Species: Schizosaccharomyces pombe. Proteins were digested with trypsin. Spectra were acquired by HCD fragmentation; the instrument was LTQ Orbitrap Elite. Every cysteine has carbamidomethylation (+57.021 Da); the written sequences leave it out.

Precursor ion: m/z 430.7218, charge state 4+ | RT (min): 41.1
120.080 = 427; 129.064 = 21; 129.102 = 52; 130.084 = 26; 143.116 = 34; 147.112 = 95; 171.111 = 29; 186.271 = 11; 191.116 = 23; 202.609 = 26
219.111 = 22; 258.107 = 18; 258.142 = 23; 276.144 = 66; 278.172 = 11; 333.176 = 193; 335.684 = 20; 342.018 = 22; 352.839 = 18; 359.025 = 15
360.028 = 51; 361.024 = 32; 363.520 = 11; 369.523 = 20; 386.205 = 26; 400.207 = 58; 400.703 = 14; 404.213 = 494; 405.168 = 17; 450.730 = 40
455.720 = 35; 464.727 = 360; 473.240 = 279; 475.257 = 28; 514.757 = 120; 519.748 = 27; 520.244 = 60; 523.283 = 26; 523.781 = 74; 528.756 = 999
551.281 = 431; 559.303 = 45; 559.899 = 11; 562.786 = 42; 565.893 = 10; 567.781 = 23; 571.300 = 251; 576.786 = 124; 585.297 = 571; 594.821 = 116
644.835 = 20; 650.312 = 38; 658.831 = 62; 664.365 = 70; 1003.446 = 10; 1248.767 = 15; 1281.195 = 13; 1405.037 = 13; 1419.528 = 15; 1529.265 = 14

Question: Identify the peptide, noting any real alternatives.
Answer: REIRDEEQLFAGEK, high, 99%

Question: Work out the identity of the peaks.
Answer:
ion	m/z
imm(F)	120.080
int. AG	129.064
y1-18	129.102
y1-17	130.084
y1	147.112
b3-18^2+	191.116
y4^2+	202.609
int. FA	219.111
int. EQ	258.107
y2-18	258.142
y5^2+	276.144
b4^2+	278.172
y3	333.176
b5^2+	335.684
b8^3+	352.839
y4-18	386.205
b6^2+	400.207
y4	404.213
b7-18^2+	455.720
b7^2+	464.727
b8-18^2+	519.748
b8-17^2+	520.244
b8^2+	528.756
y5	551.281
b9-17^2+	576.786
b9^2+	585.297
b10-17^2+	650.312
b10^2+	658.831
y6	664.365

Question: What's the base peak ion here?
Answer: For m/z 528.756, the assignment is b8^2+: the first 8 residues (REIRDEEQ), charge 2+.

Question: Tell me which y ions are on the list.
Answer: y1, y3, y4, y5 and y6.

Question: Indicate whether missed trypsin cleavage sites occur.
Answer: The count is 2, after R1 and R4.